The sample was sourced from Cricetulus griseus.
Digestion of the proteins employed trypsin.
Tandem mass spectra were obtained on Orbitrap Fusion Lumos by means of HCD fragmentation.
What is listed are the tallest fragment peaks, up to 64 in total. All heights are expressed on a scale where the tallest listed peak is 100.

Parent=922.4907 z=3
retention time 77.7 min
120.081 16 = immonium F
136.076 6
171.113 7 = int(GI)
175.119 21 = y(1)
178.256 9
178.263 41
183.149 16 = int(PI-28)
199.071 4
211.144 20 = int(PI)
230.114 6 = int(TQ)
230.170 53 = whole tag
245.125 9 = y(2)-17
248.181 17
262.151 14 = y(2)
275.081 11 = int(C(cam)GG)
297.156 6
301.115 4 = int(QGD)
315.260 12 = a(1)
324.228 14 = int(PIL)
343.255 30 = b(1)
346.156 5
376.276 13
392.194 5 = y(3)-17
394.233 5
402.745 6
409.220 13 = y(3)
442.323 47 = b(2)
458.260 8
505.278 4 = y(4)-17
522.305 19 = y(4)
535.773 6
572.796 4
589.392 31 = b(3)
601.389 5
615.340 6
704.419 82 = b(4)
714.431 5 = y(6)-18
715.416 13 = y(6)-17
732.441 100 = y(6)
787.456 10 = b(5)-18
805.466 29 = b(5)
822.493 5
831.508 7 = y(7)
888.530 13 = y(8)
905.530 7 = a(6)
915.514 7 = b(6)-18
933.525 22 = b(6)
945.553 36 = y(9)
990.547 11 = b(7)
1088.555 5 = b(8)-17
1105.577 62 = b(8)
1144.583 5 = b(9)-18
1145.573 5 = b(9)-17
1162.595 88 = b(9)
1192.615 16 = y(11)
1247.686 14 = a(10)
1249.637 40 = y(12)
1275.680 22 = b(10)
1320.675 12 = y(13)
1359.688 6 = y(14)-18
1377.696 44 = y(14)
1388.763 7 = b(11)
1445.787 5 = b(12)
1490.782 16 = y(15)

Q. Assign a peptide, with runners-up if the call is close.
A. {"(tmt)-IVFDTQGDGILGAGSC(cam)GGVPILFSR": "secure"}

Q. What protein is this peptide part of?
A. Nuclear pore complex protein Nup133 (Nup133, A0A9J7JJ41), residues 441 to 465 (shared; other genes: 2).